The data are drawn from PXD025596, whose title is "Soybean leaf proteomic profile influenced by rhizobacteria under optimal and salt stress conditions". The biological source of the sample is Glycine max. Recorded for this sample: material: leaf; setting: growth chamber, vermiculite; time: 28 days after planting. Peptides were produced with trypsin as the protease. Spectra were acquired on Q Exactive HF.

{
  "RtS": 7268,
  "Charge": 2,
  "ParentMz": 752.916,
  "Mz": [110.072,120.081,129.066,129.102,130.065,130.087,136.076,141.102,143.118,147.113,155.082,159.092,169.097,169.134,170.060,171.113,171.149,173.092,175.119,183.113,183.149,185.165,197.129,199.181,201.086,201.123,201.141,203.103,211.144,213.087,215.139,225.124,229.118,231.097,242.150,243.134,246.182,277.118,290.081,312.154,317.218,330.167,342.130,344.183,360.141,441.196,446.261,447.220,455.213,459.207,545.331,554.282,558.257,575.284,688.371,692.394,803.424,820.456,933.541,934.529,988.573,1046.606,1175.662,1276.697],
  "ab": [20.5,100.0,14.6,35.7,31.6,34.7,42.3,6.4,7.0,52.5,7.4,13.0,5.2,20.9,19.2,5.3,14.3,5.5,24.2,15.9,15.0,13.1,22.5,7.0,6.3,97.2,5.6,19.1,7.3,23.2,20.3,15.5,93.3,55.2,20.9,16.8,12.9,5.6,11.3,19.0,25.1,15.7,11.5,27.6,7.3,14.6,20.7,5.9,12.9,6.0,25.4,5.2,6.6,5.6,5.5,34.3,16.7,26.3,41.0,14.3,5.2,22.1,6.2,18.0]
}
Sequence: VETELLQFVEAVK
Certainty: confident
Mods: none
Calculated mass: 1503.8185 Da
Explained intensity: 71%
Backbone bonds with an ion: 11 of 12
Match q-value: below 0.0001
Residues whose order the peaks leave open: V1-E2
Assignments: 147.113 y1, 246.182 y2, 317.218 y3, 446.261 y4, 545.331 y5, 692.394 y6, 820.456 y7, 933.541 y8, 1175.662 y10, 1276.697 y11, 229.118 b2, 330.167 b3, 459.207 b4, 129.102 y1-H2O, 130.087 y1-NH3, 803.424 y7-NH3, 312.154 b3-H2O, 441.196 b4-H2O, 554.282 b5-H2O, 201.123 a2, 143.118 AV-CO internal, 171.113 AV internal, 173.092 EA-CO internal, 201.086 EA internal, 203.103 ET-CO internal, 213.087 ET-H2O internal, 215.139 EL-CO internal, 225.124 EL-H2O internal, 231.097 ET internal, 242.150 LQ internal, 243.134 EL internal, 342.130 ETE-H2O internal, 344.183 TEL internal, 360.141 ETE internal, 447.220 FVEA internal, 120.081 imm(F)